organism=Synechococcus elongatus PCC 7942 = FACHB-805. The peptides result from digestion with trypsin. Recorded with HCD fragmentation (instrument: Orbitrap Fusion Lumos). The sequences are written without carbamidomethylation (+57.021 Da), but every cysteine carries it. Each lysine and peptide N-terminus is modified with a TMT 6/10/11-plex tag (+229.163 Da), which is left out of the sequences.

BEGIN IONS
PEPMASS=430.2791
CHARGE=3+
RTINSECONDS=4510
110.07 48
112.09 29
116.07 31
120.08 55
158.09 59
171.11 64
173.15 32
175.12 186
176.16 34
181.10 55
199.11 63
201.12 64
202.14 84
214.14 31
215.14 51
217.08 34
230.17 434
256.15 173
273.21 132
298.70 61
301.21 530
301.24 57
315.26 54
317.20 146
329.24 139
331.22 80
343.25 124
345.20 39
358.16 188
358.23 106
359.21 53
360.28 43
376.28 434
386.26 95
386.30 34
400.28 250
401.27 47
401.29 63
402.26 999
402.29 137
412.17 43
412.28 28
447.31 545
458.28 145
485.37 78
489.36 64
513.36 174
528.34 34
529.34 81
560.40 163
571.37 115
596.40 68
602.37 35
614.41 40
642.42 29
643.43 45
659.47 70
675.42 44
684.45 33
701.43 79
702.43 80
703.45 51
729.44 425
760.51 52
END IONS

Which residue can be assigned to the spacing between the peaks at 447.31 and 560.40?
The difference is 113.09, which corresponds to leucine or isoleucine (L/I), residue mass 113.08.

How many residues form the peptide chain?
The peptide has 8 residues.

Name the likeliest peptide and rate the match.
LGLTDLAK (almost certain, 99%)

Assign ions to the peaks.
230.17 -> tag ion; 315.26 -> a1; 343.25 -> b1; 376.28 -> y1; 400.28 -> b2; 447.31 -> y2; 485.37 -> a3; 513.36 -> b3; 560.40 -> y3; 596.40 -> b4-H2O; 614.41 -> b4; 675.42 -> y4; 701.43 -> a5; 729.44 -> b5

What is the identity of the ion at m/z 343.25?
m/z 343.25 is labelled b1, which refers to the first residue (L), charge 1+.